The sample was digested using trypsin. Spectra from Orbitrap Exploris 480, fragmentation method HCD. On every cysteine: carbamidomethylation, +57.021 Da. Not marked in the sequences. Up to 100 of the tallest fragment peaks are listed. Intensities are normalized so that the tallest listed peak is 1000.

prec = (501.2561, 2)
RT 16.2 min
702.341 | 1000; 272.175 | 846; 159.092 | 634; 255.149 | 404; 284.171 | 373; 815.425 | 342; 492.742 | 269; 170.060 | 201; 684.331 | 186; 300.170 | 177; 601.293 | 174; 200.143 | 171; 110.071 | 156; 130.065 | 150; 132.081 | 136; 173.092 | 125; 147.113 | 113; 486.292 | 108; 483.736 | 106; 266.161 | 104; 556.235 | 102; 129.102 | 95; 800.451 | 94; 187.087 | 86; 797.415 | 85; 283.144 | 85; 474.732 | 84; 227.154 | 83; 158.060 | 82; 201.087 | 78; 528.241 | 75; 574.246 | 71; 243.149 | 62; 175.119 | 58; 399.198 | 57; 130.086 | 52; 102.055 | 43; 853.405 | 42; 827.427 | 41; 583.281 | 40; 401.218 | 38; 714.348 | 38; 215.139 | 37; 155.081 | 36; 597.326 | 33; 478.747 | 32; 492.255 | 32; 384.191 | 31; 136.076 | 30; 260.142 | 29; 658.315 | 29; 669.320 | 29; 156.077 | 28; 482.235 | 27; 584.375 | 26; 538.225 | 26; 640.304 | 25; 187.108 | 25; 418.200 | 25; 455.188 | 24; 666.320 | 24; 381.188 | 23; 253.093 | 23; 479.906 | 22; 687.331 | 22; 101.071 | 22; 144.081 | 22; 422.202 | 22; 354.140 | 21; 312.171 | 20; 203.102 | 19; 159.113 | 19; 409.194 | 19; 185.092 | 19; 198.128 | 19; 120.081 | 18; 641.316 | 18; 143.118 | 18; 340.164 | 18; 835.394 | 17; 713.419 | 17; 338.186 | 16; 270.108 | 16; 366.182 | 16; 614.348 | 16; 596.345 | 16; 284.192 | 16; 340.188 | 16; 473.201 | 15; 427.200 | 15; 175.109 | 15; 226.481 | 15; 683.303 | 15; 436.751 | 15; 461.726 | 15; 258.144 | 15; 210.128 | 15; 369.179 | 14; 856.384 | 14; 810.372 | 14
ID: WLTTTDHK - 0.99
Chemical formula: C45H68N12O14
Calculated mass: 1000.4978 Da
Precursor error: -0.1 ppm
Backbone bonds with an ion: 6 of 7
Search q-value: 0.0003
Neutral mass: 1000.498 Da
Residues the ladder does not order: none
Annotated peaks: y1 = 147.113; y2 = 284.171; y3 = 399.198; y5 = 601.293; y6 = 702.341; y7 = 815.425; b2 = 300.170; b3 = 401.218; y1-18 = 129.102; y1-17 = 130.086; y2-18 = 266.161; y3-18 = 381.188; y4-18 = 482.235; y5-18 = 583.281; y6-18 = 684.331; y7-18 = 797.415; a2 = 272.175; p-18^2+ = 492.255; p-17^2+ = 492.742; int(TT-28) = 175.109; int(TT-18) = 185.092; int(TT) = 203.102; int(LT) = 215.139; int(DH) = 253.093; int(TDH) = 354.140; int(TTDH) = 455.188; imm(H) = 110.071; imm(W) = 159.092